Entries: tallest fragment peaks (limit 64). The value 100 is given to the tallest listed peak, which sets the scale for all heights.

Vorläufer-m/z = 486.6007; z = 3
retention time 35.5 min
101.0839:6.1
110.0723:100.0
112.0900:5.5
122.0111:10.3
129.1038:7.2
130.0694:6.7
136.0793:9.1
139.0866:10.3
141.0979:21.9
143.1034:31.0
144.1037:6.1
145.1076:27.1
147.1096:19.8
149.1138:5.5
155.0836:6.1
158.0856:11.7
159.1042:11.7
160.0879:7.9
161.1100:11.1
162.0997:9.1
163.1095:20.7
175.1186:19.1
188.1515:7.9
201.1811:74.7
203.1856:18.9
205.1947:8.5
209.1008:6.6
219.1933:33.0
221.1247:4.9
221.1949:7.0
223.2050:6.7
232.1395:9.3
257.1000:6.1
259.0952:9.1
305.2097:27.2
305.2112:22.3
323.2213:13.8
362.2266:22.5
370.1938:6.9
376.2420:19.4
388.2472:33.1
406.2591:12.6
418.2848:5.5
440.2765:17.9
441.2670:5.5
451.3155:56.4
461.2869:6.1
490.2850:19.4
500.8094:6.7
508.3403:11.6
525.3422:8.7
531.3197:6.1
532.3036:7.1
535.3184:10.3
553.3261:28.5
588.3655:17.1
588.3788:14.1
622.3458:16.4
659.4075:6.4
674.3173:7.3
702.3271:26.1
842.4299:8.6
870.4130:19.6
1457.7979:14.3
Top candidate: (+304.21)-TFC(+45.99)PAHK(+304.21) [confident]
Mods: an iTRAQ 8-plex tag on the N-terminus, methylthio (MMTS) blocking on C3 and an iTRAQ 8-plex tag on K7
Formula: C51[13C]14H104N16[15N]2O15S2
Monoisotopic mass: 1456.7780 Da
Mass error: +1.5 ppm
Matched intensity: 30%
Species: Homo sapiens
Precursor neutral mass: 1456.780 Da
Order not fixed by the main ion series: none
Assignments: 110.0723: immonium H, 451.3155: y1+, 553.3261: b2+, 702.3271: b3+, 305.2112: tag ion, 870.4130: b5+, 588.3788: y2+, 406.2591: b1+, 535.3184: b2-H2O+, 525.3422: a2+, 674.3173: a3+, 659.4075: y3+

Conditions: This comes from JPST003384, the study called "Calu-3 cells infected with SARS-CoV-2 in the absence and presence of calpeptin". Origin (species): Homo sapiens. Conditions of this sample: strain: Calu-3; material: cells. The proteins underwent trypsin digestion. The mass spectrometer was TripleTOF 5600.